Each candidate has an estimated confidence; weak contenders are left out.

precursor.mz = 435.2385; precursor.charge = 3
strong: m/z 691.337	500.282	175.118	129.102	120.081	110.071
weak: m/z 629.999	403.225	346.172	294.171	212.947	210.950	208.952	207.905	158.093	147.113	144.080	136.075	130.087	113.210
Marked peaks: 110.07 (imm H), 158.09 (y1-NH3), 175.12 (y1), 294.17 (b2), 346.17 (b5^2), 403.23 (y3), 500.28 (y4), 691.34 (b5)
Best hit: HRPWNLPVER (confidence 99%)
Elemental formula: C59H90N20O14
Calculated monoisotopic mass: 1302.6945 Da
Precursor mass error: -0.7 ppm
Share of listed intensity explained: 60%
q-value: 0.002
Precursor neutral mass: 1302.694 Da
Order not shown by the fragments: H1-R2, P3-N5, V8-E9

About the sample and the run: In terms of species, the sample is from Apis mellifera. The protease here was trypsin. Data were collected on Q Exactive.